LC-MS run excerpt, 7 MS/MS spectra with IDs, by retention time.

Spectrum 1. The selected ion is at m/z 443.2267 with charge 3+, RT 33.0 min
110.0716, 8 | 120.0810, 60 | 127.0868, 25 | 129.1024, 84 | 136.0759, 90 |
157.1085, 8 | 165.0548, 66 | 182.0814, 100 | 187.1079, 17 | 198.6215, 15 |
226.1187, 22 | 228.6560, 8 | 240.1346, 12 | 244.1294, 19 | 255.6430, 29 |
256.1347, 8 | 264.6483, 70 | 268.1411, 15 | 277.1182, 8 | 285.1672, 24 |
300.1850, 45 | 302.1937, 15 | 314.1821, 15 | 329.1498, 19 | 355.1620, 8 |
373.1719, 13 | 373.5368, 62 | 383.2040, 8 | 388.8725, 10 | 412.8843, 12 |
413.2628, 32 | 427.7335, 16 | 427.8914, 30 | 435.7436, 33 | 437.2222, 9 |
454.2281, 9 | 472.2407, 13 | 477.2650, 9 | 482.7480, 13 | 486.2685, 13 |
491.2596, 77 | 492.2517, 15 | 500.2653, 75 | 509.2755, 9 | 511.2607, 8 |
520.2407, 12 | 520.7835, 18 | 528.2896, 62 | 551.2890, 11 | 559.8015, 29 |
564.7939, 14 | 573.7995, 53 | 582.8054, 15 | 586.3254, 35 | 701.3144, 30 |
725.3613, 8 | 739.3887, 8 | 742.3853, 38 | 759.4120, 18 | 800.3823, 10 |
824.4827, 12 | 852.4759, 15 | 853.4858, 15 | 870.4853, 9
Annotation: y1 +Y 182.0814, y2 +F 329.1498, y5 +DKE 701.3144, y6 +V 800.3823, b2 +RQ 285.1672, b3 +K 413.2628, b4 +D 528.2896, b4++ 264.6483, b5++ +V 314.1821, b6 +D 742.3853, b7 +K 870.4853, b7++ 435.7436, b8++ +E 500.2653, b9++ +F 573.7995, b2-NH3 268.1411, b3-NH3++ 198.6215, b4-NH3 511.2607, b4-H2O++ 255.6430, b4-NH3++ 256.1347, b6-NH3 725.3613, b7-H2O 852.4759, b8-H2O++ 491.2596, b9-H2O++ 564.7939, precursor-H2O+++ 437.2222, internal KD 244.1294, internal EF 277.1182, internal DKE-H2O 355.1620, internal DKE 373.1719, internal VDKE 472.2407, internal DKEF 520.2407, imm F 120.0810, imm Y 136.0759, b7-H2O isotope 853.4858
Candidate: RQKDVDKEFY (0.99)
From protein: Ceruloplasmin (CP, P00450)
Residues: 570-579

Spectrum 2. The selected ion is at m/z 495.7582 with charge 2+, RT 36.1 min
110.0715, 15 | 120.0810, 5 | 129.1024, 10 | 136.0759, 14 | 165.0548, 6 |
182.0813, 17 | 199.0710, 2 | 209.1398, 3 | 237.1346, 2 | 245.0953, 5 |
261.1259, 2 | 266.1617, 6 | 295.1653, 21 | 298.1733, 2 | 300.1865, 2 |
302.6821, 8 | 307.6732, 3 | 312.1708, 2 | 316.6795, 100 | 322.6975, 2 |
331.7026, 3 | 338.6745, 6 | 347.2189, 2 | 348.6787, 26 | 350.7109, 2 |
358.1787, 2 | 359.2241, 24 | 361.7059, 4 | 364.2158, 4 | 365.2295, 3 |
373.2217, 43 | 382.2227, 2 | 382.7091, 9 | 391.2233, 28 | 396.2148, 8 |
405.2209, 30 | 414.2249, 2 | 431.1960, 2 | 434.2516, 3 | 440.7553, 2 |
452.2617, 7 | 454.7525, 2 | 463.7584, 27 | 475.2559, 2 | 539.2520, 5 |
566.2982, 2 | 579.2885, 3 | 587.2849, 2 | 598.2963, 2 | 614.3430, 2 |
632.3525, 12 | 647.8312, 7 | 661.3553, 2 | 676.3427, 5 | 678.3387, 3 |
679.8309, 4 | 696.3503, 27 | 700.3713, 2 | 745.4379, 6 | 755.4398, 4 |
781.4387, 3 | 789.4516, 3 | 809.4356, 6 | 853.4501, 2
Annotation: y1 +Y 182.0813, y2 +L 295.1653, y4 +PM[+15.9949] 539.2520, y7 +KVS 853.4501, b2 +HK 266.1617, b3 +V 365.2295, b4 +S 452.2617, b6 +PM[+15.9949] 696.3503, b6++ 348.6787, b7 +L 809.4356, b7++ 405.2209, y4-CH4SO 475.2559, y6-CH4SO 661.3553, y7-CH4SO 789.4516, b3-H2O 347.2189, b4-H2O 434.2516, b6-CH4SO 632.3525, b6-H2O 678.3387, b7-CH4SO 745.4379, b7-H2O++ 396.2148, a7 781.4387, precursor-CH4SO++ 463.7584, internal PM[+15.9949]L 358.1787, internal VSPM[+15.9949] 431.1960, imm H 110.0715, imm Y 136.0759
Candidate: HKVSPM[+15.9949]LY (0.99)
From protein: Cullin-4A (CUL4A, Q13619)
Residues: 96-103

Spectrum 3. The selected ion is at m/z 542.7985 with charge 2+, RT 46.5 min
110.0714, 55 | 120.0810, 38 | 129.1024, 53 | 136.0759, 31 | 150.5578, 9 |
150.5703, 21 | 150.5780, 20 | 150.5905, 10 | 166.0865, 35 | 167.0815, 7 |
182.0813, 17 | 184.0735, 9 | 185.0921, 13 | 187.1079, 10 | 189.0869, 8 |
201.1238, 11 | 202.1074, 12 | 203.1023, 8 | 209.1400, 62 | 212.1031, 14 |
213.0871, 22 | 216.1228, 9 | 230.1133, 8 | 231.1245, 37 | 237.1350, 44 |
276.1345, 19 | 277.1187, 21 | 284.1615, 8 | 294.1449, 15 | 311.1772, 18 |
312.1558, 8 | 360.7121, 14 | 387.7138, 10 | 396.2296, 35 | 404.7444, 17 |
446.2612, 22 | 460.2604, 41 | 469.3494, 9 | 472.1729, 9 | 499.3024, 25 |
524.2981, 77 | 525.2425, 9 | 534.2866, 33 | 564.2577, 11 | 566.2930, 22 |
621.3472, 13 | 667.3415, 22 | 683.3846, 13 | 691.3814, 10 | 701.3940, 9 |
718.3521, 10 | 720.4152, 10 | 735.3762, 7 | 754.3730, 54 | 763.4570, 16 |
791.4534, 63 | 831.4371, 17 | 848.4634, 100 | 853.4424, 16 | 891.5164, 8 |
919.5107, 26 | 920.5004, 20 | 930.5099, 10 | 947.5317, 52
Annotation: y1 +F 166.0865, y2 +Q 294.1449, y6 735.3762, y7 +I 848.4634, y8 +V 947.5317, b2 +HV 237.1350, b5 +IRD 621.3472, b5++ 311.1772, b6 +V 720.4152, b6++ 360.7121, b7 +A 791.4534, b7++ 396.2296, b8 +Q 919.5107, b8++ 460.2604, y2-H2O 276.1345, y2-NH3 277.1187, y6-NH3 718.3521, y7-NH3 831.4371, y8-NH3 930.5099, b7-NH3++ 387.7138, a2 209.1400, a7 763.4570, a8 891.5164, precursor-NH3++ 534.2866, imm H 110.0714, imm F 120.0810
Candidate: HVIRDVAQF (0.99)
From protein: Regulator of telomere elongation helicase 1 (RTEL1, Q9NZ71)
Residues: 740-748

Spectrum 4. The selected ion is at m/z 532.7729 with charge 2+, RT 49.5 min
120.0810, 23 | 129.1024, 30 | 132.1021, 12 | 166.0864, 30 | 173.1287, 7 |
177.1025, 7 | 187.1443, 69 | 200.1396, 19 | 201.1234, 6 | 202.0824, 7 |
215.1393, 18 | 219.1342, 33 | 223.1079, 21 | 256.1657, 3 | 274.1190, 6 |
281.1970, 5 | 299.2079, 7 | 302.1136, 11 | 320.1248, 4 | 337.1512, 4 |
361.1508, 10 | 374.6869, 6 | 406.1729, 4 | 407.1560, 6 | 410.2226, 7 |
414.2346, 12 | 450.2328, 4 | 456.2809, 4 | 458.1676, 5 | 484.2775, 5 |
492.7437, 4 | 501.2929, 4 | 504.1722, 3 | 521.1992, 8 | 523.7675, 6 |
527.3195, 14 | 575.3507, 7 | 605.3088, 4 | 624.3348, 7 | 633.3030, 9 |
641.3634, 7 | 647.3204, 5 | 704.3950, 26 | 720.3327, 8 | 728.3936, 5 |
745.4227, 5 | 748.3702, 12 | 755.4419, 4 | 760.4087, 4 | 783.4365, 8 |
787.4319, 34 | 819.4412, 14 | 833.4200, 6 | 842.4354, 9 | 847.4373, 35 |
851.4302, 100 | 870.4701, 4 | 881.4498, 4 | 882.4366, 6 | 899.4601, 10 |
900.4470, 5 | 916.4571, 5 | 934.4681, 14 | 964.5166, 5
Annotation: y1 +F 166.0864, y2 +G 223.1079, y3 +N 337.1512, b2 +AK 200.1396, b3 +V 299.2079, b4 +D 414.2346, b5 +L 527.3195, b6 +N 641.3634, b7 +S 728.3936, b8 +N 842.4354, b9 +G 899.4601, b9++ 450.2328, y3-NH3 320.1248, y4-H2O 406.1729, y4-NH3 407.1560, y5-NH3 521.1992, y6-H2O 633.3030, b3-H2O 281.1970, b6-NH3 624.3348, b9-H2O 881.4498, b9-NH3 882.4366, precursor-H2O++ 523.7675, internal KVDL 456.2809, imm F 120.0810
Candidate: AKVDLNSNGF (0.99)
From protein: Plastin-3 (PLS3, P13797)
Residues: 22-31
Probable co-eluting peptide: TLM[+15.9949]ERTVSL (2+, m/z 533.29): y1 132.1021, b2 215.1393, y2 219.1342, y5 575.3507, b5 647.3204, y6 704.3950, b6 748.3702, b7 847.4373, y7 851.4302, b8 934.4681, y8 964.5166

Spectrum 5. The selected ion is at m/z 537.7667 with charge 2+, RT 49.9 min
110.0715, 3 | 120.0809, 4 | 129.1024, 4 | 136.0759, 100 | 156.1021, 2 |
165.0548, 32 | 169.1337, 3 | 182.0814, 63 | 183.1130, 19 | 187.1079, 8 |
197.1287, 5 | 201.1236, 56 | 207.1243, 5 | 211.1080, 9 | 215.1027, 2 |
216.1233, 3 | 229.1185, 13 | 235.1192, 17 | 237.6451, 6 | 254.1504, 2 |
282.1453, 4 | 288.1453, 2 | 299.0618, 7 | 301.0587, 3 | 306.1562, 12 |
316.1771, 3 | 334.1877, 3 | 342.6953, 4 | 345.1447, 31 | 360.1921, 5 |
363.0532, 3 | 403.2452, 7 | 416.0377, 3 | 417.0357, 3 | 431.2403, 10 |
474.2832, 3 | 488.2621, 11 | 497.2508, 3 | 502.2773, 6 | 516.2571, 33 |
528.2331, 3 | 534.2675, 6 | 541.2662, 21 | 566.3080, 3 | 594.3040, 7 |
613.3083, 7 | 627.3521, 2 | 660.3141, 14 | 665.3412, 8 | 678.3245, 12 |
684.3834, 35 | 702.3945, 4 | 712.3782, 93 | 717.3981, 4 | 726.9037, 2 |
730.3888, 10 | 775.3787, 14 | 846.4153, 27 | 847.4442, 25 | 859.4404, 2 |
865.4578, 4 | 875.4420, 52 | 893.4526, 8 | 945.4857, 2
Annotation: y1 +Y 182.0814, y2 +Y 345.1447, y4 +PV 541.2662, y5 +H 678.3245, y6 +P 775.3787, y7 +A 846.4153, y8 +V 945.4857, b2 +EV 229.1185, b5 +APH 534.2675, b7 +PV 730.3888, b8 +Y 893.4526, b2-H2O 211.1080, b3-H2O 282.1453, b5-H2O 516.2571, b6-H2O 613.3083, b7-H2O 712.3782, b8-H2O 875.4420, a2 201.1236, a7 702.3945, a8 865.4578, internal PV-CO 169.1337, internal PV 197.1287, internal PH-CO 207.1243, internal PH 235.1192, internal APH 306.1562, internal HPV 334.1877, internal PVY 360.1921, internal PHPV 431.2403, internal HPVY 497.2508, internal PHPVY 594.3040, imm H 110.0715, imm Y 136.0759
Candidate: EVAPHPVYY (0.99)
From protein: Phosphatidylinositol 4,5-bisphosphate 3-kinase catalytic subunit delta isoform (PIK3CD, O00329)
Residues: 477-485

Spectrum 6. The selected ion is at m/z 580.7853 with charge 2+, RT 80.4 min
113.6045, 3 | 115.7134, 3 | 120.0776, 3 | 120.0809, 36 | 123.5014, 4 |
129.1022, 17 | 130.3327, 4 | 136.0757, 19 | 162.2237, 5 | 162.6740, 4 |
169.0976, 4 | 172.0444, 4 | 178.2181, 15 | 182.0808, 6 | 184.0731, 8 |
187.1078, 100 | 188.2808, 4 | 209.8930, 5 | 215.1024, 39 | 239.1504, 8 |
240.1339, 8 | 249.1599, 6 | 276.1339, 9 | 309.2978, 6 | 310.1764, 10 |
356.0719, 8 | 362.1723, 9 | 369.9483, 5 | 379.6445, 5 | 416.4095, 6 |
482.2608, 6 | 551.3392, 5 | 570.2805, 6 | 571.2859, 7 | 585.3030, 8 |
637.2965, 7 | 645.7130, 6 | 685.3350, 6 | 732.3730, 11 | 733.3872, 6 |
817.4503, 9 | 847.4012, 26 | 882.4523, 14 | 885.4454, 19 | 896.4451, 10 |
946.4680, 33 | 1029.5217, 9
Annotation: y1 +Y 182.0808, y2 +K 310.1764, y4 +FQ 585.3030, y5 +F 732.3730, y6 +D 847.4012, y7 +V 946.4680, b2 +DV 215.1024, a2 187.1078, internal FQ 276.1339, internal VDF 362.1723, imm F 120.0809, imm Y 136.0757
Candidate: DVVDFFQKY (0.99)
From protein: Kynurenine 3-monooxygenase (KMO, O15229)
Residues: 252-260

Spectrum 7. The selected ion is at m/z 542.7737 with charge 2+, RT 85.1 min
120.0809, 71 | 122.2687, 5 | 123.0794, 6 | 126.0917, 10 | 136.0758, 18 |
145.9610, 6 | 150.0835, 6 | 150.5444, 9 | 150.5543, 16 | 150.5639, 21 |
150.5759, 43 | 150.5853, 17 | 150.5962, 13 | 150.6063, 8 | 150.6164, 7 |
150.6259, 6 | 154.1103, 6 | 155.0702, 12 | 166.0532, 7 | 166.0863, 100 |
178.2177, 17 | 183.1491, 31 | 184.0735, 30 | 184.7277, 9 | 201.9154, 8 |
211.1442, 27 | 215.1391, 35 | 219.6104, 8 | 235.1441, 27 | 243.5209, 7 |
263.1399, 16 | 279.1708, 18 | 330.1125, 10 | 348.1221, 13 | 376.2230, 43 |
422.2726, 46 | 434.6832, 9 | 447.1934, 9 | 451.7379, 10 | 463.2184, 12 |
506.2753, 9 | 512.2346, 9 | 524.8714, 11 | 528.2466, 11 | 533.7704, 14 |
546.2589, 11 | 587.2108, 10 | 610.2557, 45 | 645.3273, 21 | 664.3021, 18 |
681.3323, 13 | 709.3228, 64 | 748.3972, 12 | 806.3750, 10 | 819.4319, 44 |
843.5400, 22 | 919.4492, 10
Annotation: y1 +F 166.0863, y2 +L 279.1708, y3 +P 376.2230, b2 +VY 263.1399, b4 +EA 463.2184, b5 +M[+15.9949] 610.2557, b6 +V 709.3228, b7 +P 806.3750, b5-CH4SO 546.2589, b6-CH4SO 645.3273, a2 235.1441, a6 681.3323, precursor-H2O++ 533.7704, internal PL-CO 183.1491, internal PL 211.1442, internal EAM[+15.9949]-H2O 330.1125, internal EAM[+15.9949] 348.1221, internal EAM[+15.9949]V 447.1934, imm F 120.0809, imm Y 136.0758
Candidate: VYEAM[+15.9949]VPLF (0.99)
From protein: Ethanolaminephosphotransferase 1 (SELENOI, Q9C0D9)
Residues: 256-264

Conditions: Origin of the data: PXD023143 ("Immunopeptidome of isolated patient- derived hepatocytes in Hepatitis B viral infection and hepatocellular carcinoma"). The sample under study is from Homo sapiens. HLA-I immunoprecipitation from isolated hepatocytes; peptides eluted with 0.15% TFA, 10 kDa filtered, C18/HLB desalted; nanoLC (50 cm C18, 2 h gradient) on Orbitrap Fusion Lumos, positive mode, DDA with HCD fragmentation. The sample: extract: HLA-I bound peptides (immunoprecipitation). Enzyme field: none; sample not digested. Which instrument and fragmentation? Orbitrap Fusion Lumos and HCD.